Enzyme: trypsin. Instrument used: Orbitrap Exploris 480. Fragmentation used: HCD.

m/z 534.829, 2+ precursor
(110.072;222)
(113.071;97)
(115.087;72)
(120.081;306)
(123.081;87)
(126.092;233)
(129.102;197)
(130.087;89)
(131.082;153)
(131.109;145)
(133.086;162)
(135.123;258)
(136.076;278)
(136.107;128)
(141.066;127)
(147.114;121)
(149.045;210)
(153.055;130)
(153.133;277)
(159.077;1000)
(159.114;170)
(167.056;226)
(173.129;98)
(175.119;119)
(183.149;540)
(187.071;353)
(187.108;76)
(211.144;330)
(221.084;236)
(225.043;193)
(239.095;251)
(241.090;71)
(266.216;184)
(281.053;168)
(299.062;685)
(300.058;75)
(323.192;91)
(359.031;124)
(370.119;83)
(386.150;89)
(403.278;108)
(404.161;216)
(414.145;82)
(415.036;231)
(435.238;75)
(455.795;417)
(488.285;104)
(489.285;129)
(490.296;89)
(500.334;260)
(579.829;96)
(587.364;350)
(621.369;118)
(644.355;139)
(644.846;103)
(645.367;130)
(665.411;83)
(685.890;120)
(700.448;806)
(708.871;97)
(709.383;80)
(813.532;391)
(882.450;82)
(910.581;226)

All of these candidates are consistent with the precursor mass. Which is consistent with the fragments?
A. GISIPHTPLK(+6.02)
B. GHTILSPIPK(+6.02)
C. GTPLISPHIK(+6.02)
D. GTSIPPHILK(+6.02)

GTPLISPHIK(+6.02), choice C. The b and y ion matches total 2 for A, 1 for B, 10 for C and 5 for D.

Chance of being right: 0.99
Marked peaks: b2 (159.08), y6 (700.45), y8++ (455.80), y7 (813.53), y5 (587.36), y1 (153.13), y4 (500.33), y1-H2O (135.12), y8 (910.58), imm. H (110.07), y2 (266.22), a2 (131.08), y1-NH3 (136.11), b2-H2O (141.07), y3 (403.28), internal-ISPH (435.24)